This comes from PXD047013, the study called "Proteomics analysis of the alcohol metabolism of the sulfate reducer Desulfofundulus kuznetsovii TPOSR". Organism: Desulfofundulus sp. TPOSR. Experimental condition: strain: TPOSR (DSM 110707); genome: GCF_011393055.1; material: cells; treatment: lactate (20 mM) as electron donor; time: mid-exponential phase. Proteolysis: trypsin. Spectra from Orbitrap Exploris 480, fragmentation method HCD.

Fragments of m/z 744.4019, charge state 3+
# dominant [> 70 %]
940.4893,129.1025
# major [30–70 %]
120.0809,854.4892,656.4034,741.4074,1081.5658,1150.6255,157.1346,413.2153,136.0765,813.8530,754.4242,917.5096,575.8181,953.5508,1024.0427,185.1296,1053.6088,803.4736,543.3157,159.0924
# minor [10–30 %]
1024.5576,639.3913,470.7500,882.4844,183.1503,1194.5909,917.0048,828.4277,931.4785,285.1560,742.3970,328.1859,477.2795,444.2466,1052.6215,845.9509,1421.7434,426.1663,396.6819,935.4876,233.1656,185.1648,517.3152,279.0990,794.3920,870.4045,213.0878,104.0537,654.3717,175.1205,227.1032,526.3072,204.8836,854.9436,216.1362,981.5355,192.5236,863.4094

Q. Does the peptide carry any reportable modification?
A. Modifications to report: none.

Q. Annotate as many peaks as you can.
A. [(120.0809, "imm. F"), (129.1025, "y1-H2O+"), (136.0765, "imm. Y"), (159.0924, "imm. W"), (216.1362, "b2+"), (328.1859, "LDV internal"), (413.2153, "y3+"), (426.1663, "FYD internal"), (444.2466, "b4+"), (470.7500, "y7++"), (526.3072, "y4+"), (543.3157, "b5+"), (575.8181, "y9++"), (639.3913, "y5+"), (656.4034, "b6+"), (754.4242, "y6+"), (803.4736, "b7+"), (940.4893, "y7+"), (1081.5658, "b9+"), (1150.6255, "y9+")]

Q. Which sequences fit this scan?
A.
1) SKLDVIFYDPIWDLIHEK (firm)

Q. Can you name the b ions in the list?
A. b2, b4, b5, b6, b7 and b9.